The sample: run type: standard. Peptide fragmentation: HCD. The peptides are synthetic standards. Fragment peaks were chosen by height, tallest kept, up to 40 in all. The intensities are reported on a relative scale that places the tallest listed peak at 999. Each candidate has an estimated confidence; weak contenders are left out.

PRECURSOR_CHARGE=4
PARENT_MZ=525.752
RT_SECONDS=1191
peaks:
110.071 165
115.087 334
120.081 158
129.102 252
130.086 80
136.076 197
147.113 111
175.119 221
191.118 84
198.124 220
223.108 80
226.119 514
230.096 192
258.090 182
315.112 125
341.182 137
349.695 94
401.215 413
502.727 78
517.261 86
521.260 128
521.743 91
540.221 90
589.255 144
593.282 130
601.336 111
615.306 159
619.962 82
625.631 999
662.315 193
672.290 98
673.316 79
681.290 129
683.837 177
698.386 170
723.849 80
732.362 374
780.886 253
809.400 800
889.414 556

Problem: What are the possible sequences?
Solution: PQPC[Carbamidomethyl]GPPHARC[Carbamidomethyl]GSPSLPER (confidence 99%)

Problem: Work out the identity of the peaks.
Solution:
110.071 → Imm-H
175.119 → y1
198.124 → a2
226.119 → b2
230.096 → PC[Carbamidomethyl]-CO internal
258.090 → PC[Carbamidomethyl] internal
315.112 → PC[Carbamidomethyl]G internal
341.182 → y6-NH3^2+
349.695 → y6^2+
401.215 → y3
540.221 → b5
593.282 → y16^3+
601.336 → y5
615.306 → y11^2+
625.631 → y17^3+
683.837 → y12^2+
698.386 → y6
723.849 → y13-NH3^2+
732.362 → y13^2+
780.886 → y14^2+
809.400 → y15^2+
889.414 → y16^2+

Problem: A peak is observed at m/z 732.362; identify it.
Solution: That peak, m/z 732.362, is y13^2+: the last 13 residues (PHARCGSPSLPER), charge 2+.

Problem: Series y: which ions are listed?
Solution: y1, y3, y5, y6, y11, y12, y13, y14, y15, y16 and y17.